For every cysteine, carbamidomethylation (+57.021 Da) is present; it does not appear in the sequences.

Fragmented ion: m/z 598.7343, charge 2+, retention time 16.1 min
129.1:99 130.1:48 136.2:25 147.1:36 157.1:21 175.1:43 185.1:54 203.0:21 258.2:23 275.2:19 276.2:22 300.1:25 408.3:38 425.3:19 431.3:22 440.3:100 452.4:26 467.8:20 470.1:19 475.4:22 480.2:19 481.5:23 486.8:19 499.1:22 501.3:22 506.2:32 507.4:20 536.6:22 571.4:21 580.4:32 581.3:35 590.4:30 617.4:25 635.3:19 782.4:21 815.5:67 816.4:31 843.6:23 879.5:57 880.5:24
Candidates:
  DSDPM(+15.99)ETEEK (0.99)
PTMs: oxidation on M5; Monoisotopic mass: 1195.4551 Da; Precursor mass error: -0.8 ppm; Explained intensity: 45%; Bonds covered: 7 of 9; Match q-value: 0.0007; Source protein: 26S proteasome non-ATPase regulatory subunit 1 (Psmd1, Q3TXS7); Position in protein: 293-302; Measured neutral mass: 1195.454 Da
Fragment ions: y1-H2O at 129.1 | y1 at 147.1 | a2 at 175.1 | b2-H2O at 185.1 | b2 at 203.0 | y2-H2O at 258.2 | y2 at 276.2 | b3-H2O at 300.1 | y7++ at 440.3 | y4 at 506.2 | y5 at 635.3 | y6 at 782.4 | y7 at 879.5 | y7 13C at 880.5

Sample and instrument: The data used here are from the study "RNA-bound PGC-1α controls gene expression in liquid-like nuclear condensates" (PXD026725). Material from Mus musculus was analysed. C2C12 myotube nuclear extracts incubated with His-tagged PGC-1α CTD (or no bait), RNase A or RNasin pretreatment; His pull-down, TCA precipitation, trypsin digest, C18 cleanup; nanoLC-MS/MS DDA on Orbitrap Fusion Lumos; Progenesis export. The peptides result from digestion with trypsin. Fragment masses are of low resolution, good to about 0.5 m/z.